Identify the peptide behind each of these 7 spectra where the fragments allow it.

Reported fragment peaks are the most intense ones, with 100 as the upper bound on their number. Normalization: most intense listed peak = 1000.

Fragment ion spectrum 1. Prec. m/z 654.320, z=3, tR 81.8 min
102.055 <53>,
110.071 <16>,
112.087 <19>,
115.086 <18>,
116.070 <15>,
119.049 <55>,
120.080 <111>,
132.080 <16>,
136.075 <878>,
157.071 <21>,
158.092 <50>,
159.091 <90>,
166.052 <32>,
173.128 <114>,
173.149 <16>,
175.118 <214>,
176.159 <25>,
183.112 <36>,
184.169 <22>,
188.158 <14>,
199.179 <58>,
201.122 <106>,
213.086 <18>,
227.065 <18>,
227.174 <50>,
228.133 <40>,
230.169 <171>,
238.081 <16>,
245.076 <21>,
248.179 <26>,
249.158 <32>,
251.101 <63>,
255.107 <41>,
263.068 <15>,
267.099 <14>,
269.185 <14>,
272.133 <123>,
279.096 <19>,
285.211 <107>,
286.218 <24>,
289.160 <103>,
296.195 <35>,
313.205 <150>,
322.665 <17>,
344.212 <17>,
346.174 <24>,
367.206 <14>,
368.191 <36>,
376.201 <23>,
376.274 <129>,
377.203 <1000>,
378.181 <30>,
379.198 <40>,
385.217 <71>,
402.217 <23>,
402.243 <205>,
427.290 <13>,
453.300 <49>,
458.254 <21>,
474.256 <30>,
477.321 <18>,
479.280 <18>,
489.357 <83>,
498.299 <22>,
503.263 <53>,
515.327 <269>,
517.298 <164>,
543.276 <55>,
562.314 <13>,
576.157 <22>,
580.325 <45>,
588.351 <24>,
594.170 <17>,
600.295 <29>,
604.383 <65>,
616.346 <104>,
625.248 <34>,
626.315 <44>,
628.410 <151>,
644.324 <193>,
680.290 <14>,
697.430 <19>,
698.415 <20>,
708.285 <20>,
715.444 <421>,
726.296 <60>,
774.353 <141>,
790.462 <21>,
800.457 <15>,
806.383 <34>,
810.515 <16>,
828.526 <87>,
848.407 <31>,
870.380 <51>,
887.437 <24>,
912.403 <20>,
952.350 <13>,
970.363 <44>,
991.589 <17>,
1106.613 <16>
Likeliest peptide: [TMT6plex]-M[Oxidation]PC[Trioxidation]TEDYLSLILNR, 0.90
Peak identities: 102.06 is imm. E; 112.09 is imm. R-NH3; 136.08 is imm. Y; 158.09 is y(1)-NH3; 173.13 is internal-LS-CO; 175.12 is y(1); 183.11 is internal-LS-H2O; 199.18 is internal-LI-CO; 201.12 is internal-LS; 227.07 is internal-ED-H2O; 227.17 is internal-LI; 228.13 is internal-LN; 230.17 is tag ion; 245.08 is internal-ED; 251.10 is internal-DY-CO; 272.13 is y(2)-NH3; 279.10 is internal-DY; 289.16 is y(2); 377.20 is b(1); 385.22 is y(3)-NH3; 402.24 is y(3); 427.29 is internal-LSLI; 474.26 is b(2); 498.30 is y(4)-NH3; 515.33 is y(4); 594.17 is internal-PC[Trioxidation]TED; 625.25 is b(3); 628.41 is y(5); 697.43 is y(6)-H2O; 698.42 is y(6)-NH3; 708.29 is b(4)-H2O; 715.44 is y(6); 726.30 is b(4); 810.52 is y(7)-H2O; 828.53 is y(7); 952.35 is b(6)-H2O; 970.36 is b(6); 991.59 is y(8); 1106.61 is y(9)

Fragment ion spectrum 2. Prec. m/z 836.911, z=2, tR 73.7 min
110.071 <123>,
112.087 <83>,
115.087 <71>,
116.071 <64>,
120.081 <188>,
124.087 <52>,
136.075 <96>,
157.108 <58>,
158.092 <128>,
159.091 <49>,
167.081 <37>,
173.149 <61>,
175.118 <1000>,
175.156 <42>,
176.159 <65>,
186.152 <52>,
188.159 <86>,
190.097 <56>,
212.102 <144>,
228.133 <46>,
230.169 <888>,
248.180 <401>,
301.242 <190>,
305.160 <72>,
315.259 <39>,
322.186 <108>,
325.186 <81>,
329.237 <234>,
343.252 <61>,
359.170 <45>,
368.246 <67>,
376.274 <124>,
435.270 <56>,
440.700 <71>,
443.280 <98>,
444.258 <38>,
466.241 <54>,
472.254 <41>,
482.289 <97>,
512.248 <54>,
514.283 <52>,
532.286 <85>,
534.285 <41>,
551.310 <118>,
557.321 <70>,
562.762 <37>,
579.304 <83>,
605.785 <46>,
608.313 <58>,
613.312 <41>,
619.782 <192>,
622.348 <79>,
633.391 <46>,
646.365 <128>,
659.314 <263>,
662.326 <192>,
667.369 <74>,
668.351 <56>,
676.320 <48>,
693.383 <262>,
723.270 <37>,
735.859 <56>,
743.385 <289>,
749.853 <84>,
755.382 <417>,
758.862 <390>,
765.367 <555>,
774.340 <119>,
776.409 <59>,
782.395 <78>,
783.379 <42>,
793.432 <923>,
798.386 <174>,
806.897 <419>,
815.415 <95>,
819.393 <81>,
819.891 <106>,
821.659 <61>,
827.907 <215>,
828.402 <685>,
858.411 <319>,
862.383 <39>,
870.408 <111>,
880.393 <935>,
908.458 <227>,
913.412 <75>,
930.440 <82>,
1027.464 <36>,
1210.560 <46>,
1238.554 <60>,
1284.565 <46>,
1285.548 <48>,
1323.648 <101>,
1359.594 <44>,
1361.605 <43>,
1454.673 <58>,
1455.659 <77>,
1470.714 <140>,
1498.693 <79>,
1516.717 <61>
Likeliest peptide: [TMT6plex]-VNNADDFPNLFR, carrying a sodium ion in place of a proton (+21.982 Da) at an undetermined site, 0.90
Peak identities: 112.09 is imm. R-NH3; 120.08 is imm. F; 157.11 is y(1)-H2O; 158.09 is y(1)-NH3; 175.12 is y(1); 212.10 is internal-PN; 228.13 is internal-NL; 230.17 is tag ion; 301.24 is a(1); 305.16 is y(2)-NH3; 322.19 is y(2); 325.19 is internal-PNL; 329.24 is b(1); 359.17 is internal-FPN; 435.27 is y(3); 443.28 is b(2); 472.25 is internal-FPNL; 532.29 is y(4)-NH3; 557.32 is b(3); 646.37 is y(5); 765.37 is b(5); 776.41 is y(6)-NH3; 793.43 is y(6); 827.91 is precursor-H2O++; 828.40 is precursor-NH3++; 862.38 is b(6)-H2O; 880.39 is b(6); 908.46 is y(7); 1027.46 is b(7); 1210.56 is a(9); 1238.55 is b(9)

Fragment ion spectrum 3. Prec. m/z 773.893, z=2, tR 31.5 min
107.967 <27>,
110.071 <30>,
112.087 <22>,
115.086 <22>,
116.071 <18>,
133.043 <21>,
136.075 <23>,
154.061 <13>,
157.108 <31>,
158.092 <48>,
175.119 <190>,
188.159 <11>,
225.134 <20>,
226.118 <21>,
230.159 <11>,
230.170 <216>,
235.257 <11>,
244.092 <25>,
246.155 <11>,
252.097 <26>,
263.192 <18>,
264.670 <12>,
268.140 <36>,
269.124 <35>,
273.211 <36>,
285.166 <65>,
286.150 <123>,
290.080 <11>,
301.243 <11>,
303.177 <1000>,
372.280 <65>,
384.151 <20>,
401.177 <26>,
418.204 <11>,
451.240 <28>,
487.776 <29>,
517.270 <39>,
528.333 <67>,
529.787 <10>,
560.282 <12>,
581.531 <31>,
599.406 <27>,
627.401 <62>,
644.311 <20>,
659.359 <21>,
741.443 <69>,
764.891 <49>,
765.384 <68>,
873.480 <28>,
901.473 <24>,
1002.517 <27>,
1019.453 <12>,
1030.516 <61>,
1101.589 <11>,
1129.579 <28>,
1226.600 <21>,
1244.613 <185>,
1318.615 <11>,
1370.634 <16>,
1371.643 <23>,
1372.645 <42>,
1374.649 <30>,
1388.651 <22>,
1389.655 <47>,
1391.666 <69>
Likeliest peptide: [TMT6plex]-K[Acetyl]QVNC[Carbamidomethyl]EVDQR, 0.90
Peak identities: 112.09 is imm. R-NH3; 133.04 is imm. C(cam); 157.11 is y(1)-H2O; 158.09 is y(1)-NH3; 175.12 is y(1); 230.17 is tag ion; 244.09 is internal-DQ; 285.17 is y(2)-H2O; 286.15 is y(2)-NH3; 290.08 is internal-C[Carbamidomethyl]E; 303.18 is y(2); 372.28 is a(1); 401.18 is y(3)-NH3; 418.20 is y(3); 451.24 is b(5)++; 517.27 is y(4); 528.33 is b(2); 599.41 is a(3); 627.40 is b(3); 741.44 is b(4); 764.89 is precursor-H2O++; 765.38 is precursor-NH3++; 873.48 is a(5); 901.47 is b(5); 1002.52 is a(6); 1019.45 is y(8); 1030.52 is b(6); 1101.59 is a(7); 1129.58 is b(7); 1226.60 is b(8)-H2O; 1244.61 is b(8)

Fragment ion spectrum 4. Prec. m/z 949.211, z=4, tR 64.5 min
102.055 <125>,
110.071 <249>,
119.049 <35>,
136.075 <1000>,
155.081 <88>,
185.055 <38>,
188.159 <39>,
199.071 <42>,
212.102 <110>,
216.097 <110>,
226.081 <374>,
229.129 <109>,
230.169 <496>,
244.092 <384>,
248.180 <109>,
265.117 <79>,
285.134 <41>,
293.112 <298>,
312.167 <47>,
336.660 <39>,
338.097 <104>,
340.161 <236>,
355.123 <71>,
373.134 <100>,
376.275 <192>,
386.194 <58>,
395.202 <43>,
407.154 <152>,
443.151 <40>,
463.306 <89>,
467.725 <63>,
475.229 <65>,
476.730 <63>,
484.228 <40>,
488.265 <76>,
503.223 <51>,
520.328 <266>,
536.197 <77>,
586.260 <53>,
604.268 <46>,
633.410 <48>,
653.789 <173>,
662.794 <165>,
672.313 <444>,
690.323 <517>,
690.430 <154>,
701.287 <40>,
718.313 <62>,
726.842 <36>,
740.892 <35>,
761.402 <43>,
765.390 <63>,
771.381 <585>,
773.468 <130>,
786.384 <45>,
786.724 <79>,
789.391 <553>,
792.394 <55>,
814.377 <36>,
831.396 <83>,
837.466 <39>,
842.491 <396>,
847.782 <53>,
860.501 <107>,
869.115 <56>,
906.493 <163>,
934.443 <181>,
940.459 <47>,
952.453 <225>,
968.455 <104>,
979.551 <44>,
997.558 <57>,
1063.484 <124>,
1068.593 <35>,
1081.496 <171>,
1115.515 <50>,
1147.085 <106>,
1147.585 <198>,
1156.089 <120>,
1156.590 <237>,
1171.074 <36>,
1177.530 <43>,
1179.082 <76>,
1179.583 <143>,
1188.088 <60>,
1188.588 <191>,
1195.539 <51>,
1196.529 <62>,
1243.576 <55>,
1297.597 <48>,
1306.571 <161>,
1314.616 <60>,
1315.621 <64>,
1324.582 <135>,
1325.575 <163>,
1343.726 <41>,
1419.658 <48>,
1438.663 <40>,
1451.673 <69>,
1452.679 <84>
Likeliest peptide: unassigned

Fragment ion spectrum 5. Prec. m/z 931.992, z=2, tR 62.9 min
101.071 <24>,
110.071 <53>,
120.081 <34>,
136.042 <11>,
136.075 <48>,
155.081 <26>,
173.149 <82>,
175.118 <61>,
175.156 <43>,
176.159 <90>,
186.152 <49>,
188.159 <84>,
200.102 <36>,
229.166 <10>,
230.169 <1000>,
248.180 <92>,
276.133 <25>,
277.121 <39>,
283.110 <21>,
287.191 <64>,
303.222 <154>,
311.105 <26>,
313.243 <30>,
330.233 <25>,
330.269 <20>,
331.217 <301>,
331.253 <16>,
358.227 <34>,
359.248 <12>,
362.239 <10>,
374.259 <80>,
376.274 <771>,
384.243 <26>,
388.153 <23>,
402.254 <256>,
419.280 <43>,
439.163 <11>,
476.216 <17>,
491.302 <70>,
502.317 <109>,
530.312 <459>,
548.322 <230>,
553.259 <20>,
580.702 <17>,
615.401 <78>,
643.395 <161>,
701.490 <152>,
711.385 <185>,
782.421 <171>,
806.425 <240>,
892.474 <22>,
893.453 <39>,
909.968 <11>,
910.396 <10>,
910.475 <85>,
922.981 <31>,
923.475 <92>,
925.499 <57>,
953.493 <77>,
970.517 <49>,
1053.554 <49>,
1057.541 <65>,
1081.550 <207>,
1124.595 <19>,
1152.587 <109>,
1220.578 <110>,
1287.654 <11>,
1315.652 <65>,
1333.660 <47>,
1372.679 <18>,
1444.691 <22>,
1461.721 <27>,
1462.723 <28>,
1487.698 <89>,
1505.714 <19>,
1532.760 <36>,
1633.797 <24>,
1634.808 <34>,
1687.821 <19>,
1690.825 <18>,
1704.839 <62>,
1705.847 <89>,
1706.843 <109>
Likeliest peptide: [TMT6plex]-TAQIM[Dioxidation]FQAYGDK[TMT6plex], 0.90
Peak identities: 101.07 is imm. Q; 120.08 is imm. F; 136.08 is imm. Y; 200.10 is internal-AQ; 230.17 is tag ion; 276.13 is internal-FQ; 277.12 is internal-IM[Dioxidation]; 283.11 is internal-M[Dioxidation]F-CO; 303.22 is a(1); 311.11 is internal-M[Dioxidation]F; 331.22 is b(1); 359.25 is y(1)-NH3; 374.26 is a(2); 376.27 is y(1); 384.24 is b(2)-H2O; 402.25 is b(2); 439.16 is internal-M[Dioxidation]FQ; 476.22 is internal-AQIM[Dioxidation]; 491.30 is y(2); 502.32 is a(3); 530.31 is b(3); 548.32 is y(3); 615.40 is a(4); 643.40 is b(4); 711.39 is y(4); 782.42 is y(5); 806.43 is b(5); 892.47 is y(6)-H2O; 893.45 is y(6)-NH3; 910.48 is y(6); 922.98 is precursor-H2O++; 923.48 is precursor-NH3++; 925.50 is a(6); 953.49 is b(6); 1053.55 is a(7); 1057.54 is y(7); 1081.55 is b(7); 1124.60 is a(8); 1152.59 is b(8); 1220.58 is y(8); 1287.65 is a(9); 1315.65 is b(9); 1333.66 is y(9); 1372.68 is b(10); 1444.69 is y(10)-NH3; 1461.72 is y(10); 1462.72 is y(10) M+1; 1487.70 is b(11); 1532.76 is y(11)

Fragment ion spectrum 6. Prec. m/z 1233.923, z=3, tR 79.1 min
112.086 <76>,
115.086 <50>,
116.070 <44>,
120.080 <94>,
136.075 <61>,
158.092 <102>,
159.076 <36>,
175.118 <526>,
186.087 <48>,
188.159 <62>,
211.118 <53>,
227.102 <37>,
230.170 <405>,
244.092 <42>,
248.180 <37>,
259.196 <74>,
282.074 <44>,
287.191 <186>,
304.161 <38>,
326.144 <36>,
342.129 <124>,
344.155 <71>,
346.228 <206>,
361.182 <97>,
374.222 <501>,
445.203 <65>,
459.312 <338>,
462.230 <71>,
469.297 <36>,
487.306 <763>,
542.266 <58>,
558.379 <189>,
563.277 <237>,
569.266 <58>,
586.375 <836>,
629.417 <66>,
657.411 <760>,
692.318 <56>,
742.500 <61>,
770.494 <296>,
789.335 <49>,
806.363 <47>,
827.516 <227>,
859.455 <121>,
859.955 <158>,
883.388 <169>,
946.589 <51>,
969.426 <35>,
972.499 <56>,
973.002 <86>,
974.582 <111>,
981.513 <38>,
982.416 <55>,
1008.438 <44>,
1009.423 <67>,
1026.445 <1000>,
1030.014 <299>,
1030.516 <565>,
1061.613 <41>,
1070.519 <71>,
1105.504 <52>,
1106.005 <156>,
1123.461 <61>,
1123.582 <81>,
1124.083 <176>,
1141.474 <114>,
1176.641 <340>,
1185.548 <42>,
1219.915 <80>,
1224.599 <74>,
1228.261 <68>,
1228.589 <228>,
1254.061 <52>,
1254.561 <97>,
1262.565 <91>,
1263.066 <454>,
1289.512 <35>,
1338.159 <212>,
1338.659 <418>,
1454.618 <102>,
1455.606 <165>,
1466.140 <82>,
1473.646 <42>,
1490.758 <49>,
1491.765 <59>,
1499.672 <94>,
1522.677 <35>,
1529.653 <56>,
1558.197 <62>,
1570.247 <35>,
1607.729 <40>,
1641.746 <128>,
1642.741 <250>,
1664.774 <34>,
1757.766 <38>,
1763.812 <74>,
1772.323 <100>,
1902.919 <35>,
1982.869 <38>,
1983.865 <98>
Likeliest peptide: [TMT6plex]-GSLVALGFSDGQEARPEDIGW[Dioxidation]LNGYNETTGER, 0.85
Peak identities: 112.09 is imm. R-NH3; 120.08 is imm. F; 136.08 is imm. Y; 158.09 is y(1)-NH3; 159.08 is internal-TG; 175.12 is y(1); 186.09 is internal-GQ; 227.10 is internal-PE; 230.17 is tag ion; 244.09 is internal-NE; 259.20 is a(1); 287.19 is b(1); 304.16 is y(2); 342.13 is internal-PED; 344.16 is y(3)-NH3; 346.23 is a(2); 361.18 is y(3); 374.22 is b(2); 445.20 is y(4)-NH3; 459.31 is a(3); 462.23 is y(4); 469.30 is b(3)-H2O; 487.31 is b(3); 558.38 is a(4); 563.28 is y(5); 586.38 is b(4); 629.42 is a(5); 657.41 is b(5); 692.32 is y(6); 742.50 is a(6); 770.49 is b(6); 789.34 is y(7)-NH3; 806.36 is y(7); 827.52 is b(7); 859.46 is b(15)++; 859.96 is b(15)++ M+1; 946.59 is a(8); 969.43 is y(8); 972.50 is b(17)++; 973.00 is b(17)++ M+1; 974.58 is b(8); 1008.44 is y(9)-H2O; 1009.42 is y(9)-NH3; 1026.45 is y(9); 1030.01 is b(18)++; 1030.52 is b(18)++ M+1; 1061.61 is b(9); 1105.50 is y(19)++; 1123.46 is y(10)-NH3; 1176.64 is b(10); 1254.06 is y(22)-NH3++; 1254.56 is y(22)-NH3++ M+1; 1262.57 is y(22)++; 1454.62 is y(12)-NH3; 1490.76 is b(13); 1491.77 is b(13) M+1; 1641.75 is y(14); 1642.74 is y(14) M+1; 1982.87 is y(17)

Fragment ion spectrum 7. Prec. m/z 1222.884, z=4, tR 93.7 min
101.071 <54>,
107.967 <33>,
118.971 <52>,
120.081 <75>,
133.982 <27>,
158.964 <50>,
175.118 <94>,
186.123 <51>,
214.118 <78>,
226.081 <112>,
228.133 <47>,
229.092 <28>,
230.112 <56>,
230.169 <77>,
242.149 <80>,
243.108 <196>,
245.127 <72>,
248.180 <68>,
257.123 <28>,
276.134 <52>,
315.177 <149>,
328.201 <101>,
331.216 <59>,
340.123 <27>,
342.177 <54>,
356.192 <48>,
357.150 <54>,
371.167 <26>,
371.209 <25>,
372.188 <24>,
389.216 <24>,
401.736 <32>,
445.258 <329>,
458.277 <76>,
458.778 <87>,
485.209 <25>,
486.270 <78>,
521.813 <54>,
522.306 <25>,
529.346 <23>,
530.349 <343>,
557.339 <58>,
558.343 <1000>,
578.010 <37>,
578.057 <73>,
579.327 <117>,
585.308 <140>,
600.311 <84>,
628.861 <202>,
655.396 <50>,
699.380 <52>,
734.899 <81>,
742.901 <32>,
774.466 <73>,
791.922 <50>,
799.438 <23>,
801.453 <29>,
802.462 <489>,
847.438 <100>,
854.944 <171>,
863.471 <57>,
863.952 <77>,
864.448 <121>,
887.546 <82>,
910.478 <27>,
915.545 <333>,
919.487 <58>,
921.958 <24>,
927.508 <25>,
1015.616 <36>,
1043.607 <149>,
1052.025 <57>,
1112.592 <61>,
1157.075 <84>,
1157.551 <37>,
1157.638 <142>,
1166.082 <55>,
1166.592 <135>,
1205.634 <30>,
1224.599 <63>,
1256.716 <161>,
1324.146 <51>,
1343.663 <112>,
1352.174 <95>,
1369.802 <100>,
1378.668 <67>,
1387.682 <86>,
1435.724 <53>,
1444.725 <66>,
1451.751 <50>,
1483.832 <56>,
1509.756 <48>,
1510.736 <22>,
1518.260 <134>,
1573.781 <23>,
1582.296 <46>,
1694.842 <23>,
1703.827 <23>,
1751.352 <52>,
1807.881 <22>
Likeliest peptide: no confident match

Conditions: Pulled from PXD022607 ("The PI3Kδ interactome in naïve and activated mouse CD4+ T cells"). organism=Mus musculus. The sample: material: CD4+ T cell blasts; extract: streptavidin affinity purification; mixed: p110δ-AviTag vs control pull-down, unstimulated vs TCR-stimulated. Protein digestion was performed with trypsin. These are HCD spectra acquired on Q Exactive Plus.